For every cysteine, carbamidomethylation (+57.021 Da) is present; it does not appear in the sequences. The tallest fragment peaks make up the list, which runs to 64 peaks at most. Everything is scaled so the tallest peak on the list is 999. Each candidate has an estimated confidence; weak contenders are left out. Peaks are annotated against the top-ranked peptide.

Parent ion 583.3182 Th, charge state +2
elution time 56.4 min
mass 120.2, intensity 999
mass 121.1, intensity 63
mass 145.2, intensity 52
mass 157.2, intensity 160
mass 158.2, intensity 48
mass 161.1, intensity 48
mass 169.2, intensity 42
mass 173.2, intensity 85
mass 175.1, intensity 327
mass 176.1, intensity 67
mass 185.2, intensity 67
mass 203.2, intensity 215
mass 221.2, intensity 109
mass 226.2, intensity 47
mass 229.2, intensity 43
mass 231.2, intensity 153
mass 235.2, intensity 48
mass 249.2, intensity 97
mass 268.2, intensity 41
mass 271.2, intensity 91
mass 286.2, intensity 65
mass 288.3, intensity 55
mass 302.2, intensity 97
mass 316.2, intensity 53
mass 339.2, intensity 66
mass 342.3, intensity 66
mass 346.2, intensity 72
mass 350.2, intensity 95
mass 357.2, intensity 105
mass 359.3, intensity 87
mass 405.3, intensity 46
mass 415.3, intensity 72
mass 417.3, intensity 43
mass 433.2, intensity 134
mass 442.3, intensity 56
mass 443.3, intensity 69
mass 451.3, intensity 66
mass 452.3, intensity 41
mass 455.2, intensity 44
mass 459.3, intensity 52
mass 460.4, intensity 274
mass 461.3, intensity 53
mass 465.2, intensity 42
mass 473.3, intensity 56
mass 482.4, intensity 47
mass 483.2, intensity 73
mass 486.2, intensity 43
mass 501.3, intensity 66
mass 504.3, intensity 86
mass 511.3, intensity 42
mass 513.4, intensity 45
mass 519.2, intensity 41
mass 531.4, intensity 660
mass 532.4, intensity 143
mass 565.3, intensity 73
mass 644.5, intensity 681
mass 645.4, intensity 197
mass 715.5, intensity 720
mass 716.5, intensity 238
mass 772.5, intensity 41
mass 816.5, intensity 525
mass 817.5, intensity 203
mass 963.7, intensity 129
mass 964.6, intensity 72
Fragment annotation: 288.3 (y2+) | 359.3 (y3+) | 460.4 (y4+) | 531.4 (y5+) | 644.5 (y6+) | 715.5 (y7+) | 816.5 (y8+) | 963.7 (y9+) | 482.4 (y9++) | 203.2 (b2+) | 350.2 (b3+) | 451.3 (b4+) | 157.2 (y1-H2O+) | 271.2 (y2-NH3+) | 342.3 (y3-NH3+) | 442.3 (y4-H2O+) | 443.3 (y4-NH3+) | 513.4 (y5-H2O+) | 185.2 (b2-H2O+) | 433.2 (b4-H2O+) | 504.3 (b5-H2O+) | 175.1 (y1+ or a2+) | 120.2 (imm(F)) | 461.3 (y4+ M+1) | 532.4 (y5+ M+1) | 645.4 (y6+ M+1) | 716.5 (y7+ M+1) | 817.5 (y8+ M+1) | 964.6 (y9+ M+1)
Rank 1: SDFTALATALR (confidence 99%)
Elemental formula: C51H84N14O17
Theoretical neutral mass: 1164.6139 Da
Precursor mass error: +6.8 ppm
Explained intensity: 75%
Bonds covered: 8 of 10
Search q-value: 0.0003
Order not fixed by the main ion series: S1-D2, L10-R11

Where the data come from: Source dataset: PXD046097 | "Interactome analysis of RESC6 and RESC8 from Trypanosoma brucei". Organism(s): Trypanosoma brucei. Experimental condition: strain: procyclic form 29-13; material: mitochondrial extract; extract: streptavidin pulldown of biotinylated proteins; genotype: RESC6-TurboID, RESC14 RNAi. Peptides were produced with trypsin as the protease. Recorded with HCD fragmentation (instrument: Orbitrap Fusion Lumos). The fragment scans are low resolution (about ±0.5 m/z).